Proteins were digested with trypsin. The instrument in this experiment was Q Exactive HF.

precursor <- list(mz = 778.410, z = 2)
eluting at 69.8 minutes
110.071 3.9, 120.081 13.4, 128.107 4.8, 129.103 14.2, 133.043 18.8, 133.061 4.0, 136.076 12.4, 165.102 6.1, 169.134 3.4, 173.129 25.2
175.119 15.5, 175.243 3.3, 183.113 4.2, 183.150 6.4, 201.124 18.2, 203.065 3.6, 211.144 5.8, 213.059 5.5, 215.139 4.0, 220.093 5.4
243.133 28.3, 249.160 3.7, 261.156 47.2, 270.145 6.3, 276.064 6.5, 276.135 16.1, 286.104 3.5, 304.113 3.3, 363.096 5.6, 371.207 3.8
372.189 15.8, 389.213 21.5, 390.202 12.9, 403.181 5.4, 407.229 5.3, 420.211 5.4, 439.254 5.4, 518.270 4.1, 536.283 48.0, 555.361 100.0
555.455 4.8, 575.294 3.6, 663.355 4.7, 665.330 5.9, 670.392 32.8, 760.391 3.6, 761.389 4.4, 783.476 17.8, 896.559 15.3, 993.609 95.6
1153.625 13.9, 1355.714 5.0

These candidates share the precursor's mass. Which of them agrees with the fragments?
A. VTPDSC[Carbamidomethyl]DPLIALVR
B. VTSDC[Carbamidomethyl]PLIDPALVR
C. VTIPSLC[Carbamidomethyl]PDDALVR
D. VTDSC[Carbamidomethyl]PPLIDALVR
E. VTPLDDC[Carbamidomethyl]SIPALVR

Option: B; peptide: VTSDC[Carbamidomethyl]PLIDPALVR. Matched b and y fragment ions: 4 for A, 10 for B, 3 for C, 7 for D and 4 for E.

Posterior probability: 99%
Peaks accounted for: imm. C(cam) (133.043) | a_2+ (173.129) | y_1+ (175.119) | b_2-H2O+ (183.113) | int PL-CO (183.150) | b_2+ (201.124) | int SD (203.065) | int PL (211.144) | b_3-H2O+ (270.145) | int DC[Carbamidomethyl] (276.064) | int TSD-H2O (286.104) | int TSD (304.113) | int SDC[Carbamidomethyl] (363.096) | b_4+ (403.181) | int PLID (439.254) | y_5+ (555.361) | y_6+ (670.392) | y_7+ (783.476) | y_8+ (896.559) | y_9+ (993.609) | y_10+ (1153.625) | y_12+ (1355.714)